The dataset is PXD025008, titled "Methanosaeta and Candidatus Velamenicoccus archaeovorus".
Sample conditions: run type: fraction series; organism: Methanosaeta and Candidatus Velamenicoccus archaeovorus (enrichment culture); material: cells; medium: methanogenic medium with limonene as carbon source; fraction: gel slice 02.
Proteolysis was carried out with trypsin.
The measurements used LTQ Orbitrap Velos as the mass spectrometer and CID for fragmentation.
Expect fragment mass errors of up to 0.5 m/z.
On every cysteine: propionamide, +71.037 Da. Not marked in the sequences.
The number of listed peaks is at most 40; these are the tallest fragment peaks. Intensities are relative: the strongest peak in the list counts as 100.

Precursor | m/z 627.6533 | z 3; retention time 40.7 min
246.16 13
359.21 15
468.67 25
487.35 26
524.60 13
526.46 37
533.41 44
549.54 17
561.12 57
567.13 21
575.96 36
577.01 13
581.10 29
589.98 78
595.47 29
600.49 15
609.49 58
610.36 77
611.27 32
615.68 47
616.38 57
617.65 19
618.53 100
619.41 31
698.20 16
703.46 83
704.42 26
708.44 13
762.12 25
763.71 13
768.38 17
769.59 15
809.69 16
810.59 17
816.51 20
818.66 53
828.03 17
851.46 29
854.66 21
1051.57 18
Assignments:
y2 +AR 246.16
y3 +L 359.21
y4 +Q 487.35
y5 +E 616.38
y6 +S 703.46
y7 +L 816.51
b7 708.44
b9(2+) +ID 468.67
b10(2+) +E 533.41
b11(2+) +L 589.98
b13(2+) +SE 698.20
b14(2+) +Q 762.12
b15(2+) +L 818.66
b11-H2O(2+) 581.10
b15-H2O(2+) 809.69
y6 13C 704.42
Top hit: IASHQGNIDELSEQLAR
Chance of being right: 99%
PTMs: none
Molecular formula: C78H129N25O29
Share of listed intensity explained: 42%
Backbone bonds with an ion: 8 of 16